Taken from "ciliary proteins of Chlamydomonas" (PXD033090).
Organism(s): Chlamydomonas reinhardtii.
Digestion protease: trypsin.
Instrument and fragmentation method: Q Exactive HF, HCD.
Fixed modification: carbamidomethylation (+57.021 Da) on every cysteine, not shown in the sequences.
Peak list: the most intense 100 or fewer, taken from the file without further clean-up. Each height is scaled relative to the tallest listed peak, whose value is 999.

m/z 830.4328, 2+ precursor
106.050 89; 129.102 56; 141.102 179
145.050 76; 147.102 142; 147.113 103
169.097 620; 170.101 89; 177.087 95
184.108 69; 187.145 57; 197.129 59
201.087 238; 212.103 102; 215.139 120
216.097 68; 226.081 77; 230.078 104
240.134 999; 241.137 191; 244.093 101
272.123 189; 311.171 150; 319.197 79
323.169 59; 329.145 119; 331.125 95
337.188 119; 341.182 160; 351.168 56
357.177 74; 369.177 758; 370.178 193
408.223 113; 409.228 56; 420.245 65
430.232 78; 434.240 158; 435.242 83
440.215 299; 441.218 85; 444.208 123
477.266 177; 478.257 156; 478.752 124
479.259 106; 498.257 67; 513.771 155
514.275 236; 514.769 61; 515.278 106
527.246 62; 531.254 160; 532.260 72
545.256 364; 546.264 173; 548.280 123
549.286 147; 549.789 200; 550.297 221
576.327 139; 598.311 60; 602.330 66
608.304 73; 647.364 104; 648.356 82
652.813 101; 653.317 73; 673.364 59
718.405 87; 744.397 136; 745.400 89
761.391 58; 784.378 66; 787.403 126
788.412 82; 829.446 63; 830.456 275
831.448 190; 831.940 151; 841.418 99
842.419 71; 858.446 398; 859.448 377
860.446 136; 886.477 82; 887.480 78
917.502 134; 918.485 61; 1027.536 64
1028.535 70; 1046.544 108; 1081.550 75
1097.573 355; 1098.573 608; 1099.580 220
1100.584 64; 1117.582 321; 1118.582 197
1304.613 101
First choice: LTNDVAEAQAAVGTTAK
Estimated confidence: confident
Alternative assignments: none
Chemical formula: C69H118N20O27 | Mass error: +2.1 ppm | Bond coverage: 11 of 16 | Protein's organism: Chlamydomonas reinhardtii | Observed mass: 1658.851 Da | Stretches of unproven order: L1-T2, N3-D4, A8-Q9, A11-V12, T15-A16
Marked peaks: y1-H2O+ (129.102), y1+ (147.113), a2+ (187.145), b2-H2O+ (197.129), b2+ (215.139), b3-H2O+ (311.171), y3+ (319.197), y4+ (420.245), b4+ (444.208), y5+ (477.266), y7+ (647.364), y8+ (718.405), y10+ (917.502), y11-H2O+ (1028.535), y11+ (1046.544), y12+ (1117.582), y12+ M+1 (1118.582)